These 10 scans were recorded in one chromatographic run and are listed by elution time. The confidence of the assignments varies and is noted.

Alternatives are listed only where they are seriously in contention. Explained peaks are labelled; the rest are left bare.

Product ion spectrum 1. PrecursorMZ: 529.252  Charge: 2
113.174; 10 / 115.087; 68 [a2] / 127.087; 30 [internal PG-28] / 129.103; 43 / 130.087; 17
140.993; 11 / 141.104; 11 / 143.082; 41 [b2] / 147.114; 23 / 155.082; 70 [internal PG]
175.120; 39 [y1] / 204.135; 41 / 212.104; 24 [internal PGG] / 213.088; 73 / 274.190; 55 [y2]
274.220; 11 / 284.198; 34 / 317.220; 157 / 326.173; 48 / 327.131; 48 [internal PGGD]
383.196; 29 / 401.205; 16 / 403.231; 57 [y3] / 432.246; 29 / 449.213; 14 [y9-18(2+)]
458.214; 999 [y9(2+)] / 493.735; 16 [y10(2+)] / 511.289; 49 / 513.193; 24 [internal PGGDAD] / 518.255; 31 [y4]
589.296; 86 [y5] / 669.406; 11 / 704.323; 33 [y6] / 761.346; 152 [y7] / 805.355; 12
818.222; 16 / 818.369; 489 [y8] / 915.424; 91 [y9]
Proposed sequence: AAPGGDADEVR
How sure: 99%

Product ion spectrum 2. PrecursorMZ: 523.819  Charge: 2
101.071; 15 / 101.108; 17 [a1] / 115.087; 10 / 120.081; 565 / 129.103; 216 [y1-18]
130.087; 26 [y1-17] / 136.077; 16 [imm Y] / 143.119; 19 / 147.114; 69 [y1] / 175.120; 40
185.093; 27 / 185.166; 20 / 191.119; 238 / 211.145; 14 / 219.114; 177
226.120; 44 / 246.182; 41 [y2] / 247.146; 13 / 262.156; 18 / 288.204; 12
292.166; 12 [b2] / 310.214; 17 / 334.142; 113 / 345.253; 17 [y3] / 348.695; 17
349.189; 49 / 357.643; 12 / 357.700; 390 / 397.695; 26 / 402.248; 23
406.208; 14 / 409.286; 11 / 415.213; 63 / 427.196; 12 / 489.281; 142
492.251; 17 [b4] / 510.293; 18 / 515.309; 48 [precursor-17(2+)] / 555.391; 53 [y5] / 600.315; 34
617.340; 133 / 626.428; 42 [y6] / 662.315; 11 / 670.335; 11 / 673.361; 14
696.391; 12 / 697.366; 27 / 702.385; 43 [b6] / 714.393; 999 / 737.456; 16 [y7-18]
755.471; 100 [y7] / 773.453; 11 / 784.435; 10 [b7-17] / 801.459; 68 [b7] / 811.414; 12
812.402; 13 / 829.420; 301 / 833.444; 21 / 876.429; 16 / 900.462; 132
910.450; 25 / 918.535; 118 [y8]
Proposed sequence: KYEAPLVVK
How sure: 90%

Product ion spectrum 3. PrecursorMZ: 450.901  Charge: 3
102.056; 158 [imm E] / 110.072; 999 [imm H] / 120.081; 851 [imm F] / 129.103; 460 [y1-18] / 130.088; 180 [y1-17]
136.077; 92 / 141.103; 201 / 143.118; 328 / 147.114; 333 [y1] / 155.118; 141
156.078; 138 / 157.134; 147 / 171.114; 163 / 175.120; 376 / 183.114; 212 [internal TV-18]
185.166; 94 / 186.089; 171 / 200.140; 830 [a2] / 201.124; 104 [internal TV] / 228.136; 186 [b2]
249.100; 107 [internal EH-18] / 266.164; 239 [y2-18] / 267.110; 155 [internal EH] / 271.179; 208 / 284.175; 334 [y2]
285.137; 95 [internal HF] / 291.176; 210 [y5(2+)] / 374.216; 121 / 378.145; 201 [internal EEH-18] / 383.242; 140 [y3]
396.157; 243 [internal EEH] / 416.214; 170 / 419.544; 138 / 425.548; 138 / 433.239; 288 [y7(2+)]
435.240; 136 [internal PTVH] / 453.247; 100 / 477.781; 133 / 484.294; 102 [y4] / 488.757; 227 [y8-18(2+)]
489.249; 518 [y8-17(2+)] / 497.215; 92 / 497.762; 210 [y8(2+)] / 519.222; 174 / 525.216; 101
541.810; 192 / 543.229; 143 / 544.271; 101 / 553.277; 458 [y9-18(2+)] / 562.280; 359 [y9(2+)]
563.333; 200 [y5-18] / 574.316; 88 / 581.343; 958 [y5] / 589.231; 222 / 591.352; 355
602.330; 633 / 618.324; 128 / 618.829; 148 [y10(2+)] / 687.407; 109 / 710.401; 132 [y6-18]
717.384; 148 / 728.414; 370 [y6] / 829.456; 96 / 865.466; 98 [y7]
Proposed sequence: NLEEHFPTVHK
How sure: 99%

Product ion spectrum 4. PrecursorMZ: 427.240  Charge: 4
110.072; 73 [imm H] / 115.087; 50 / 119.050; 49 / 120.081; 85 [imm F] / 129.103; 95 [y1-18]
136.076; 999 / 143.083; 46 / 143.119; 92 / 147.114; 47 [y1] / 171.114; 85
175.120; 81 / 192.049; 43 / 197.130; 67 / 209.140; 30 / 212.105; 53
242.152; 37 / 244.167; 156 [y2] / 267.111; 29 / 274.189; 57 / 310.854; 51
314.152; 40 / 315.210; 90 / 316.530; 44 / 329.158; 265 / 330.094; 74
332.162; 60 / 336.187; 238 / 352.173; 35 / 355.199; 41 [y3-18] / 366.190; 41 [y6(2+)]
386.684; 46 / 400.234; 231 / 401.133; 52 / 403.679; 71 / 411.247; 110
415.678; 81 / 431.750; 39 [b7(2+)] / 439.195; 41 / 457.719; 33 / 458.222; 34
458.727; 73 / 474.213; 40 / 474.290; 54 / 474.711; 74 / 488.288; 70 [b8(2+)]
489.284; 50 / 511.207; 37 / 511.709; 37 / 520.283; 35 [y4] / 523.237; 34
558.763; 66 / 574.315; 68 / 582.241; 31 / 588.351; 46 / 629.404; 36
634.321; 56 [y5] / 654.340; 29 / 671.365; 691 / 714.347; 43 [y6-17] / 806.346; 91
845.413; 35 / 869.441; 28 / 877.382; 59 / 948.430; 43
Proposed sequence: KLHEKPEIPNFEPK
How sure: 90%

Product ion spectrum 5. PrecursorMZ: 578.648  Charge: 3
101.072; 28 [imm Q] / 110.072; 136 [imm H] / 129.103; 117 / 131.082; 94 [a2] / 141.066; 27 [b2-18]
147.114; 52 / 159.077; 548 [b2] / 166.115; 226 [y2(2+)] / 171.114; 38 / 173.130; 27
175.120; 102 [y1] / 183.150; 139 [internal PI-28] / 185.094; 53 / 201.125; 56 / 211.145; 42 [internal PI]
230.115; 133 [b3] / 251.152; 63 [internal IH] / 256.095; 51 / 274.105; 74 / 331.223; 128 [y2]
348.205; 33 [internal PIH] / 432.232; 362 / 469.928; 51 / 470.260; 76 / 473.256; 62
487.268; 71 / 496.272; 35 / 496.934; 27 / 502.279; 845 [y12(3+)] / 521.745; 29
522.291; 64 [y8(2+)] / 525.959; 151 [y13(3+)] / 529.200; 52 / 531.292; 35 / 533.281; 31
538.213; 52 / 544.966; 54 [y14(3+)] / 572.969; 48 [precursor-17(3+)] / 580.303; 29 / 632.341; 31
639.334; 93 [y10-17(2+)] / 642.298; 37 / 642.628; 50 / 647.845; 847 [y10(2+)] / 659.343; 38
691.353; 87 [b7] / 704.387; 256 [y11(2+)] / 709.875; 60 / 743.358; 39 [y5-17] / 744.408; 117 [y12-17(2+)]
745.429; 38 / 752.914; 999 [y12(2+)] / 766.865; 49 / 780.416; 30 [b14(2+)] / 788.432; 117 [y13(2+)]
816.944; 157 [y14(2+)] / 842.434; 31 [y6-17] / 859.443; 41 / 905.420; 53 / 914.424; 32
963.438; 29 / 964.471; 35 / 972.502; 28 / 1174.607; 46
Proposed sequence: TGAPIHNAIVWQDRR
How sure: 99%

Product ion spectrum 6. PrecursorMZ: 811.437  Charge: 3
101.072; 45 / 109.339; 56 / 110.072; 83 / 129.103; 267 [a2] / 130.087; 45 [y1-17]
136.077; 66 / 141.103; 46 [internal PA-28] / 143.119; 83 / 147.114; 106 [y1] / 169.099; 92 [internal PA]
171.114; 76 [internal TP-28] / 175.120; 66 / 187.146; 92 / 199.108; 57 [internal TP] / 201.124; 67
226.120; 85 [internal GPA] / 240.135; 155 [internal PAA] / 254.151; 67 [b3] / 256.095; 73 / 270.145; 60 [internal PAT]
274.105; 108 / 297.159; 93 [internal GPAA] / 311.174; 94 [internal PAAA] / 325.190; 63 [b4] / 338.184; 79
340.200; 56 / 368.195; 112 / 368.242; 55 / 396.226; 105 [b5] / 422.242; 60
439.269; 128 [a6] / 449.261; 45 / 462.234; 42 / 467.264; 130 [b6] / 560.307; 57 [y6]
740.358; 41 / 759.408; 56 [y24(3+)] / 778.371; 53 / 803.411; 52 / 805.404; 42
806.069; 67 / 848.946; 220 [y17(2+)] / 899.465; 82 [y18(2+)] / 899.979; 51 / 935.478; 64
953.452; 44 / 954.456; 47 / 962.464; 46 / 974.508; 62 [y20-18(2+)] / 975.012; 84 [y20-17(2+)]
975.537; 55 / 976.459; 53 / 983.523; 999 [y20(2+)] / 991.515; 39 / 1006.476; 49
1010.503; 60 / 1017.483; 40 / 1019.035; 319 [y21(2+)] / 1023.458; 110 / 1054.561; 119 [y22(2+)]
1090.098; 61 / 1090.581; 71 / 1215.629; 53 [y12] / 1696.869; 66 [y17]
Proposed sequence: VGPAAAPATPEAAIAADRLEAGPTSK
How sure: 90%

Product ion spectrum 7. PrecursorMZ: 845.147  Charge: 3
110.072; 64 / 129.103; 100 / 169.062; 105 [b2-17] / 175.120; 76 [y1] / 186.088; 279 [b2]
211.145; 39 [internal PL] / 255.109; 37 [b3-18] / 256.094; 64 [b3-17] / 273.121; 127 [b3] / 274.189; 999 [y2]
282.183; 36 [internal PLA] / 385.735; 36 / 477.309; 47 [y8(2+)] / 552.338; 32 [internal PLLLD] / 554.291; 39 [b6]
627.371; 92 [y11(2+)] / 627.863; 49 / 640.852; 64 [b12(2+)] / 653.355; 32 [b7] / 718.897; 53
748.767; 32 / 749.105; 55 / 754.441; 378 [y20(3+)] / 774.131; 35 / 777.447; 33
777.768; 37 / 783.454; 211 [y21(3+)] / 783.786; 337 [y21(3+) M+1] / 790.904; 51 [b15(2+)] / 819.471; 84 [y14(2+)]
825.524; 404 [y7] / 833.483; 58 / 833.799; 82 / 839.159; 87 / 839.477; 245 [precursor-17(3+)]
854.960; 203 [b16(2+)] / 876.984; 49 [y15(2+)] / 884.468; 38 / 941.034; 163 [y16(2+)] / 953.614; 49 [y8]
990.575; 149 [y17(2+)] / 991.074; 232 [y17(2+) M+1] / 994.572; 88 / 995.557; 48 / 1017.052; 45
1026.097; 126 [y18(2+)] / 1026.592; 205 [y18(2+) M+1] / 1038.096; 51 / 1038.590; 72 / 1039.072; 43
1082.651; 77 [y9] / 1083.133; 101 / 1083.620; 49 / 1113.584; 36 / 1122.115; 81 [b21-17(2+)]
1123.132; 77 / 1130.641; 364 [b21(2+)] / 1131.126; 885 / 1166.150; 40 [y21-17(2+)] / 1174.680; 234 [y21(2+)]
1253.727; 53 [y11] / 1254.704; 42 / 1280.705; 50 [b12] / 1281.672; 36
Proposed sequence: GQSPLAVKDRLDNGEKPLLLDVR
How sure: 99%

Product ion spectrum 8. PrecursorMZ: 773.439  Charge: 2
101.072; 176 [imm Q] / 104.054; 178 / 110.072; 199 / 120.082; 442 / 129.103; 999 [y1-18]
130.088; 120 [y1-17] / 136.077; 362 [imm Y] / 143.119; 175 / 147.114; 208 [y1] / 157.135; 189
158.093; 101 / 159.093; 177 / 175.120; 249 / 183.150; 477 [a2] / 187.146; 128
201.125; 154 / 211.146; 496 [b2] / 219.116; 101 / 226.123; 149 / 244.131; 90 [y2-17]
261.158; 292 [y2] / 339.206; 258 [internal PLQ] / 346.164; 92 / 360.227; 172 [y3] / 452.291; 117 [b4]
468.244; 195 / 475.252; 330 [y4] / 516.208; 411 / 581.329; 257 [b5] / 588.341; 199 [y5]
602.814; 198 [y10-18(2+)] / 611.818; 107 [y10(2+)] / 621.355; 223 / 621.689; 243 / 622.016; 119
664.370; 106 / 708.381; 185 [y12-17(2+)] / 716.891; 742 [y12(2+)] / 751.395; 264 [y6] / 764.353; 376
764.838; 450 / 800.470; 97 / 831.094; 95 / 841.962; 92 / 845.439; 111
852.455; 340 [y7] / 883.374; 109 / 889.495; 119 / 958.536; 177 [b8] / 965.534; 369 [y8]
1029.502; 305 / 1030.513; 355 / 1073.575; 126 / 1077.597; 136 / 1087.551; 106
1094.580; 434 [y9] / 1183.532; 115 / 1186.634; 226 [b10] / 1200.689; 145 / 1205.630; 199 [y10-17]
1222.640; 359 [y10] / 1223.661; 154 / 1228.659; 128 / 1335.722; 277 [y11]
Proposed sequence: IPLQELTYLDVNK
How sure: 99%

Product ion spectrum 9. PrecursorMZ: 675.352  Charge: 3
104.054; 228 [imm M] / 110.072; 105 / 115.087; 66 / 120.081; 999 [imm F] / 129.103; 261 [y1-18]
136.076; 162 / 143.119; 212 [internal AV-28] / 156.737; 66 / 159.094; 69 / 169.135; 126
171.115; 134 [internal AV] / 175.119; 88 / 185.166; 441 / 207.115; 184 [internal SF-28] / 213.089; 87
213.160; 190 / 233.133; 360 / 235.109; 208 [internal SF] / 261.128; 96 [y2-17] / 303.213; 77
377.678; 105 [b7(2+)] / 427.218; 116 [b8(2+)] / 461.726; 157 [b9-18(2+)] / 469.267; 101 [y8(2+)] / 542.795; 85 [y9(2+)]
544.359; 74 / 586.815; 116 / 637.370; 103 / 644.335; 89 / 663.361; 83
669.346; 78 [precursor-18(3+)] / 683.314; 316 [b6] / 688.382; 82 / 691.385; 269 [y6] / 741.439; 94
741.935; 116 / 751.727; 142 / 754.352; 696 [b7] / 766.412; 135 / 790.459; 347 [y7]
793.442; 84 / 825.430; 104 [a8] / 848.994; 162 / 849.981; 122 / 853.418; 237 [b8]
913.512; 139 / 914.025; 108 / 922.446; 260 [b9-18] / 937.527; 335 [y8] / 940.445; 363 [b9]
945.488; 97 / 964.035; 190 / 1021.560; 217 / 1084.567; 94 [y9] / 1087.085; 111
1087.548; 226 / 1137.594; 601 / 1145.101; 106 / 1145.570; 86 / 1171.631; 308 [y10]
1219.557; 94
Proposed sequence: RPNDAEAVSFFVDKLGMK
How sure: 90%

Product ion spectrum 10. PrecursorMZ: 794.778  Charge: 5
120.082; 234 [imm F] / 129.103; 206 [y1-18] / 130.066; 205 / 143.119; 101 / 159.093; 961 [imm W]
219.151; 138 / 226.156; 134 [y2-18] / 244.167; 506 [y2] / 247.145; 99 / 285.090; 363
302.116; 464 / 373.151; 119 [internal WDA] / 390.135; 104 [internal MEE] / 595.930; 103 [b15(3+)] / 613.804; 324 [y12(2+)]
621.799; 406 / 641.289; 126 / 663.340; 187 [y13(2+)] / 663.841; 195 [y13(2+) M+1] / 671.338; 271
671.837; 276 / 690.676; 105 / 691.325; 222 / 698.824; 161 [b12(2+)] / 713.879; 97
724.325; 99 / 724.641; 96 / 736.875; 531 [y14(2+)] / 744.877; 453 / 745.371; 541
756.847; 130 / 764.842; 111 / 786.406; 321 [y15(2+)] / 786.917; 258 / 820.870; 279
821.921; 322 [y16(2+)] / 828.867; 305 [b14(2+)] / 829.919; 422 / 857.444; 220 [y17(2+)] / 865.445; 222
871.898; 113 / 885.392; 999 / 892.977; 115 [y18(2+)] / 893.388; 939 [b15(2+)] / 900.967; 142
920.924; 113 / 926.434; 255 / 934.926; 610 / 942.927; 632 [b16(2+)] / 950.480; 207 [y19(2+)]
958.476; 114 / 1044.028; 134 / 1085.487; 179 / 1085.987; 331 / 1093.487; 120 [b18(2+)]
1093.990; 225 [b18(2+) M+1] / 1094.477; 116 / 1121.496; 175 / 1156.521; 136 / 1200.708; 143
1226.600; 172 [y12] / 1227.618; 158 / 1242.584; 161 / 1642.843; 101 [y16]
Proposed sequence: LM[Oxidation]NLHAFDHSDVMEEVWDAAAVFVGSATHNNGMLPK
How sure: 40%
Alternatives: LMNLHAFDHSDVM[Oxidation]EEVWDAAAVFVGSATHNNGMLPK 30%; LMNLHAFDHSDVMEEVWDAAAVFVGSATHNNGM[Oxidation]LPK 20%

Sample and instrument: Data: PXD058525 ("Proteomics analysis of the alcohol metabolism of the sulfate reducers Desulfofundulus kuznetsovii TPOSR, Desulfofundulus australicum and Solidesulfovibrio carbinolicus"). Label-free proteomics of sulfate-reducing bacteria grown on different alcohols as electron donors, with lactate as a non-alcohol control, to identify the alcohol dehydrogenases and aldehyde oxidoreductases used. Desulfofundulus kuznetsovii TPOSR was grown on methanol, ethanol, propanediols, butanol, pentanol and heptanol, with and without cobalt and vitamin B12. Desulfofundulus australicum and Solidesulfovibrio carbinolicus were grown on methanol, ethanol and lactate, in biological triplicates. The protease used was trypsin. Fragment spectra were generated by HCD and measured on Orbitrap Exploris 480.